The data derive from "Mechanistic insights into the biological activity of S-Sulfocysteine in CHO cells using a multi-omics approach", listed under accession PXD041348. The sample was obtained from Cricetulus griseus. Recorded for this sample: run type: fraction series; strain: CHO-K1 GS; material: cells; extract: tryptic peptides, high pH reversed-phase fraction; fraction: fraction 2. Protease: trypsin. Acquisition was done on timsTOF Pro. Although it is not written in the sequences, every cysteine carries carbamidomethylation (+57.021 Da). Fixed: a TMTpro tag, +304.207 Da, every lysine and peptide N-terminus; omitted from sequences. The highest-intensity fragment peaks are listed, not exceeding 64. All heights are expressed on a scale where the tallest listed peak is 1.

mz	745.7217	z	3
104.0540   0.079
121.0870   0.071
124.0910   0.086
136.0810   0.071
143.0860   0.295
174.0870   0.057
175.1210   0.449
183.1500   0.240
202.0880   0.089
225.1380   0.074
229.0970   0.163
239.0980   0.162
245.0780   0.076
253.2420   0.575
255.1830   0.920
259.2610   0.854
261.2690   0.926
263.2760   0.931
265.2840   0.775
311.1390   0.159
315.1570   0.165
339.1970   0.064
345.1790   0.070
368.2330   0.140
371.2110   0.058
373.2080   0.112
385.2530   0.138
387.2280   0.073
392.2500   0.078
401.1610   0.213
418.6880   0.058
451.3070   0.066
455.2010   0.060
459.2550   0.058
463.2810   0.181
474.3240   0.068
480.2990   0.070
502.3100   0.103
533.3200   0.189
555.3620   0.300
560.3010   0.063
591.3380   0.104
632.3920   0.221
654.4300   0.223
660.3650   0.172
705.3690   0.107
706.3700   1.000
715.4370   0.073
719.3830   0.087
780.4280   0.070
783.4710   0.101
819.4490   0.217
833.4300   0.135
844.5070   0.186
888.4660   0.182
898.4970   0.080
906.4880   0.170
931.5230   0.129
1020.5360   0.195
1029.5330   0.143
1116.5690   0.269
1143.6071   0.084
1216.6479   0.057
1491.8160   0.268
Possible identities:
1. SAQDLSNVSMDEVGIPLR | very strong, 99%
Modifications: only the fixed ones; Formula: C88[13C]7H160N24[15N]2O33S; Precursor mass error: -4.7 ppm; Backbone bonds with an ion: 15 of 17; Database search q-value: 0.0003; Neutral mass: 2234.143 Da
Annotation:
104.0540   0.079 "M immonium"
121.0870   0.071 "n/a"
124.0910   0.086 "n/a"
136.0810   0.071 "n/a"
143.0860   0.295 "n/a"
174.0870   0.057 "n/a"
175.1210   0.449 "y1"
183.1500   0.240 "n/a"
202.0880   0.089 "n/a"
225.1380   0.074 "n/a"
229.0970   0.163 "n/a"
239.0980   0.162 "n/a"
245.0780   0.076 "n/a"
253.2420   0.575 "n/a"
255.1830   0.920 "n/a"
259.2610   0.854 "n/a"
261.2690   0.926 "n/a"
263.2760   0.931 "n/a"
265.2840   0.775 "n/a"
311.1390   0.159 "n/a"
315.1570   0.165 "n/a"
339.1970   0.064 "n/a"
345.1790   0.070 "n/a"
368.2330   0.140 "y3-17"
371.2110   0.058 "n/a"
373.2080   0.112 "n/a"
385.2530   0.138 "y3"
387.2280   0.073 "n/a"
392.2500   0.078 "b1"
401.1610   0.213 "n/a"
418.6880   0.058 "n/a"
451.3070   0.066 "n/a"
455.2010   0.060 "n/a"
459.2550   0.058 "n/a"
463.2810   0.181 "b2"
474.3240   0.068 "n/a"
480.2990   0.070 "n/a"
502.3100   0.103 "n/a"
533.3200   0.189 "n/a"
555.3620   0.300 "y5"
560.3010   0.063 "n/a"
591.3380   0.104 "b3"
632.3920   0.221 "n/a"
654.4300   0.223 "y6"
660.3650   0.172 "n/a"
705.3690   0.107 "n/a"
706.3700   1.000 "b4"
715.4370   0.073 "n/a"
719.3830   0.087 "n/a"
780.4280   0.070 "n/a"
783.4710   0.101 "y7"
819.4490   0.217 "b5"
833.4300   0.135 "n/a"
844.5070   0.186 "n/a"
888.4660   0.182 "b6-18"
898.4970   0.080 "y8"
906.4880   0.170 "b6"
931.5230   0.129 "n/a"
1020.5360   0.195 "b7"
1029.5330   0.143 "y9"
1116.5690   0.269 "y10"
1143.6071   0.084 "n/a"
1216.6479   0.057 "n/a"
1491.8160   0.268 "n/a"